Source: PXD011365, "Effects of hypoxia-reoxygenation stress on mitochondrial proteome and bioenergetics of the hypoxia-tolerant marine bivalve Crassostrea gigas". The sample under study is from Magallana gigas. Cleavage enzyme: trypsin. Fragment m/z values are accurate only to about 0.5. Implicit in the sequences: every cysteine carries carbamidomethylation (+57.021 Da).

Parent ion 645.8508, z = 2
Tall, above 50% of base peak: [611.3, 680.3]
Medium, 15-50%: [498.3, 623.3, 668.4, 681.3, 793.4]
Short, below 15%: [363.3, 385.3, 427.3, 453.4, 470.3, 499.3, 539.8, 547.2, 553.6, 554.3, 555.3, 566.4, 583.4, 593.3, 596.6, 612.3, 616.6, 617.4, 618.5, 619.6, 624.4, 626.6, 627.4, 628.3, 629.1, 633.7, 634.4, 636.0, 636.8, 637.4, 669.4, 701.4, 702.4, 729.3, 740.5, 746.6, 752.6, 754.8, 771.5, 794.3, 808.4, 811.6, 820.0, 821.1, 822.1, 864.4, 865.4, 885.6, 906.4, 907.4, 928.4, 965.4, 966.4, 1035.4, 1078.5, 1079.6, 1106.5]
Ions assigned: 363.3 y3 | 623.3 y5 | 680.3 y6 | 793.4 y7 | 906.4 y8 | 1106.5 y10 | 385.3 b4 | 498.3 b5 | 611.3 b6 | 668.4 b7 | 928.4 b9 | 593.3 b6-H2O | 470.3 a5 | 583.4 a6 | 636.8 precursor-H2O++ | 499.3 b5 iso1 | 612.3 b6 iso1 | 624.4 y5 iso1 | 669.4 b7 iso1 | 681.3 y6 iso1 | 794.3 y7 iso1 | 907.4 y8 iso1
Matches:
- ALAELIGPYGMR	fairly high, 90%
Mods: none
Monoisotopic mass: 1289.6802 Da
Explained intensity: 65%
Backbone bonds with an ion: 6 of 11
Precursor neutral mass: 1289.687 Da
Residues whose order the peaks leave open: A1-L2, A3-E4, P8-Y9, G10-R12